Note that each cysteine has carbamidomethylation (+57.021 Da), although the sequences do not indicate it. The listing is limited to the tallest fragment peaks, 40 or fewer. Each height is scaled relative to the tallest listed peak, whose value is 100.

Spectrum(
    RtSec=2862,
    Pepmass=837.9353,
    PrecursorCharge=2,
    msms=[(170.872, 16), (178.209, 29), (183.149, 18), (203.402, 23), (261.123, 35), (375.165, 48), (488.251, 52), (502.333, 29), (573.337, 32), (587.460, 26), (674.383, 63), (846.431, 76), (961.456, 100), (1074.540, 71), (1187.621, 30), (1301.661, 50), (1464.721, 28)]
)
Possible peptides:
1. LPYNLIDGN[Deamidated]GDTLIR (secure)
Formula: C74H119N19O25 | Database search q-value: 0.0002 | Taxon: Flavobacterium johnsoniae | Order not fixed by the main ion series: L1-P2, G8-N9, G10-D11, T12-R15
Matched peaks:
* 183.149 = a2
* 261.123 = internal PY
* 375.165 = internal PYN
* 488.251 = b4
* 502.333 = y4
* 674.383 = y6
* 846.431 = y8
* 961.456 = y9
* 1074.540 = y10
* 1187.621 = y11
* 1301.661 = y12
* 1464.721 = y13

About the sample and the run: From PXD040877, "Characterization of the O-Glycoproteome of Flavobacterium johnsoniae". The origin of the sample is Flavobacterium johnsoniae UW101. The sample: strain: UW101; extract: SDS-PAGE gel bands, trypsin digest. enzyme=trypsin. Source instrument: Orbitrap Fusion Lumos.